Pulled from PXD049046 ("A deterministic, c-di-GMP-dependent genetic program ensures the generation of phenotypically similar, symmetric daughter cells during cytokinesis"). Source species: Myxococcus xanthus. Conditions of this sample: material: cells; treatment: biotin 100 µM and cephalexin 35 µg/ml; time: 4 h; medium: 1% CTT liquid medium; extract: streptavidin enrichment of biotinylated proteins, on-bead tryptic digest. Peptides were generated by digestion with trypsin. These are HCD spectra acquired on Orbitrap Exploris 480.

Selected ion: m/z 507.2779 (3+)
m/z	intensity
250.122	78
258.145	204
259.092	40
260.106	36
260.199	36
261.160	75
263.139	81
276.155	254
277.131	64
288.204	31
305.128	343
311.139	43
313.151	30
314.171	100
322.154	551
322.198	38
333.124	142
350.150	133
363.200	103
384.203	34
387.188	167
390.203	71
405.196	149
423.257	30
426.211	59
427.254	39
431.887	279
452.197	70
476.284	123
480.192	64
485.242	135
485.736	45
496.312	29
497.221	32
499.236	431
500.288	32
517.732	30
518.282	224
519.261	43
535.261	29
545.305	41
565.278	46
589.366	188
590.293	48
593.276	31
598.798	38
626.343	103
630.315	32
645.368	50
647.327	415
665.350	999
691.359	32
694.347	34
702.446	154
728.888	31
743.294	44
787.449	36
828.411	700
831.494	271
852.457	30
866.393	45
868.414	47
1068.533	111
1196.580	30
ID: LLPQSEWDKYLK
Confidence: strong, 90%
Formula: C72H110N16O20
Cleavages seen: 6 of 11
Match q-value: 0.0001
Measured neutral mass: 1518.812 Da
Peak annotations:
250.122	78	unknown
258.145	204	unknown
259.092	40	unknown
260.106	36	unknown
260.199	36	y2
261.160	75	unknown
263.139	81	unknown
276.155	254	unknown
277.131	64	unknown
288.204	31	unknown
305.128	343	unknown
311.139	43	unknown
313.151	30	unknown
314.171	100	unknown
322.154	551	unknown
322.198	38	unknown
333.124	142	unknown
350.150	133	unknown
363.200	103	unknown
384.203	34	unknown
387.188	167	unknown
390.203	71	unknown
405.196	149	unknown
423.257	30	y3
426.211	59	unknown
427.254	39	unknown
431.887	279	y10+++
452.197	70	unknown
476.284	123	unknown
480.192	64	unknown
485.242	135	unknown
485.736	45	unknown
496.312	29	unknown
497.221	32	unknown
499.236	431	unknown
500.288	32	unknown
517.732	30	unknown
518.282	224	unknown
519.261	43	unknown
535.261	29	unknown
545.305	41	unknown
565.278	46	unknown
589.366	188	unknown
590.293	48	y9-NH3++
593.276	31	unknown
598.798	38	y9++
626.343	103	unknown
630.315	32	unknown
645.368	50	unknown
647.327	415	y10++
665.350	999	unknown
691.359	32	unknown
694.347	34	unknown
702.446	154	unknown
728.888	31	unknown
743.294	44	unknown
787.449	36	unknown
828.411	700	unknown
831.494	271	unknown
852.457	30	y6
866.393	45	unknown
868.414	47	unknown
1068.533	111	y8
1196.580	30	y9
Another precursor seems to contribute: WYFLEEK/2 at m/z 507.75, with y2 276.155, b2 350.150, y3 405.196, y4 518.282, y5 665.350, y6 828.411